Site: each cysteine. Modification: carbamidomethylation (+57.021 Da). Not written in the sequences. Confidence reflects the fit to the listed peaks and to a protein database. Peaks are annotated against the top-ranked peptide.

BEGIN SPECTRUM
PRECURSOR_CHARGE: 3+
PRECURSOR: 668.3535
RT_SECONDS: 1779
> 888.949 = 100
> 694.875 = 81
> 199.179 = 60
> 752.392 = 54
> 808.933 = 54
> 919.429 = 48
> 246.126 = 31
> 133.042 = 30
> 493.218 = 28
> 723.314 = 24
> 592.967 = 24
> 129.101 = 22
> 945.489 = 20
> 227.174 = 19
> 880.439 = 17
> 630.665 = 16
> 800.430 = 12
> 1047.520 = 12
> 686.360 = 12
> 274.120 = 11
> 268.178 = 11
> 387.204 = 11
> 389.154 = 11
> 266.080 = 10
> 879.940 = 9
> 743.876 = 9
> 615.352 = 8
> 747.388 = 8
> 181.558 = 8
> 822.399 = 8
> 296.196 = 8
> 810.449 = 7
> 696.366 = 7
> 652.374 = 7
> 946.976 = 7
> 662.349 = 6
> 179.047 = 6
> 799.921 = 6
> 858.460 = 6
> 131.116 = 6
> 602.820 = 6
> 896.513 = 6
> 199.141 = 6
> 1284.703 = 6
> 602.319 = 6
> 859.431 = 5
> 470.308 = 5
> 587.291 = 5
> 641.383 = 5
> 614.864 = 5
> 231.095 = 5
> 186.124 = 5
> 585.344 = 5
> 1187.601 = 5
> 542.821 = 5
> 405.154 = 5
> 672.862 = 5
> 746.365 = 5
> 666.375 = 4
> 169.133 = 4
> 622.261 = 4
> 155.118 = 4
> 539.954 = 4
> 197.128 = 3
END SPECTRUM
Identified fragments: 179.047 (y1 +C) | 266.080 (y2 +S) | 493.218 (y4 +AR) | 622.261 (y5 +E) | 723.314 (y6 +T) | 919.429 (y8 +PV) | 1047.520 (y9 +K) | 602.319 (y10 2+ +R) | 666.375 (y11 2+ +K) | 694.875 (y12 2+ +G) | 752.392 (y13 2+ +D) | 808.933 (y14 2+ +L) | 888.949 (y15 2+ +C) | 592.967 (y15 3+) | 945.489 (y16 2+ +L) | 630.665 (y16 3+) | 227.174 (b2 +LL) | 387.204 (b3 +C) | 800.430 (b7) | 542.821 (b9 2+ +RK) | 405.154 (y3-NH3) | 686.360 (y12-NH3 2+) | 743.876 (y13-NH3 2+) | 799.921 (y14-H2O 2+) | 879.940 (y15-H2O 2+) | 880.439 (y15-NH3 2+) | 199.179 (a2) | 662.349 (precursor-H2O 3+) | 169.133 (int(PV-CO)) | 186.124 (int(GK)) | 197.128 (int(PV)) | 246.126 (int(LC-CO)) | 274.120 (int(LC)) | 133.042 (immonium C(cam)) | 602.820 (y10 2+ 13C)
Top candidate: LLCLDGKRKPVTEARSC
Estimated probability: 0.99
PTMs: only the fixed ones
Error: -3.3 ppm
Explained intensity: 79%
Bond coverage: 14 of 16
Protein: Lactotransferrin (LTF, P02788)
Taxon: Homo sapiens

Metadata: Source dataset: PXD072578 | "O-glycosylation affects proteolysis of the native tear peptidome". The sample derives from Homo sapiens. Recorded for this sample: material: tear fluid; extract: endogenous peptides (10 kDa filtrate). Measurement was carried out with no protease digestion. Spectra were recorded on Orbitrap Eclipse using HCD fragmentation.